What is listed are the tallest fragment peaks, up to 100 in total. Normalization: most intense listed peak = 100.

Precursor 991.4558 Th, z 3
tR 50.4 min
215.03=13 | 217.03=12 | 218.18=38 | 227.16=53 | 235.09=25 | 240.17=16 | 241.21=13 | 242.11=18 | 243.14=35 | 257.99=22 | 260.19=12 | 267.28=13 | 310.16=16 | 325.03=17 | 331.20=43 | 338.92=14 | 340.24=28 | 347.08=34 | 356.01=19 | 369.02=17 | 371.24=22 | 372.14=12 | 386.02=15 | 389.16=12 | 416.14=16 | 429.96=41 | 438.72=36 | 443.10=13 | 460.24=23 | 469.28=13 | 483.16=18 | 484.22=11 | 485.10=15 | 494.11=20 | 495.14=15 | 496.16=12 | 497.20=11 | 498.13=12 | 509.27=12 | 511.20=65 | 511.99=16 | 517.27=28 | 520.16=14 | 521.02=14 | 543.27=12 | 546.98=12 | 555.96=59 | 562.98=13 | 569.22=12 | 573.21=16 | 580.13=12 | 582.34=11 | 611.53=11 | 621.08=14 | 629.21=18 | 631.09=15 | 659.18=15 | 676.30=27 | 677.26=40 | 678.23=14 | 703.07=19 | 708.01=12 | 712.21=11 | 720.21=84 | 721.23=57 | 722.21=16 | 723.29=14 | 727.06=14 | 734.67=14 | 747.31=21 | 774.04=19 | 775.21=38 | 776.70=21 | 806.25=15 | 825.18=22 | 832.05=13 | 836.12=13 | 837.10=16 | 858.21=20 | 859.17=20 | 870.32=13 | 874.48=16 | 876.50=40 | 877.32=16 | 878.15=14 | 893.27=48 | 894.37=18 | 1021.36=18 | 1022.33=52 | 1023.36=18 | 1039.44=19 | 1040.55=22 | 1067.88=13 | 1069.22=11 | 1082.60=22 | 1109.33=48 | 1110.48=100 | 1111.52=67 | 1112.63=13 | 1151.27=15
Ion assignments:
y2	218.18
y3	331.20
y4	460.24
y5	517.27
y6	677.26
y7	806.25
y8	893.27
y9	1022.33
y10	1109.33
b3	416.14
b5	676.30
b7++	438.72
b8	1039.44
b9	1110.48
b9++	555.96
b13++ or b6	775.21
y6 M+1	678.23
y8 M+1	894.37
y9 M+1	1023.36
b9 M+1	1111.52
Top hit: RVC(cam)PYVTYAFFSGSDLSESEC(cam)GELAK [99%]
Mods: carbamidomethylation on C3 and carbamidomethylation on C21
Elemental formula: C130H194N32O44S2
Matched intensity: 33%
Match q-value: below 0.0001
Protein match: Fructosamine kinase FrlD (frlD, O32153)
Protein's organism: Bacillus subtilis
Precursor neutral mass: 2971.346 Da
Order not fixed by the main ion series: R1-C3, P4-Y5, V6-T7, F10-L16, A25-K26

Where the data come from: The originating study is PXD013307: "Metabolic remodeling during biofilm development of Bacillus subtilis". Sample organism: Bacillus subtilis subsp. subtilis NCIB 3610 = ATCC 6051 = DSM 10. Cell pellets lysed in 6 M guanidine HCl with heating, methanol precipitation, reduction/alkylation (TCEP/CAA) in urea, overnight trypsin digestion, Strata-X desalting; peptides analysed by nanoLC-MS/MS on Orbitrap instruments. Conditions of this sample: strain: NCIB 3610; material: pellicle biofilm cells; time: 32 h. Protease for the digest: trypsin. Fragmentation by HCD. Expect fragment mass errors of up to 0.5 m/z.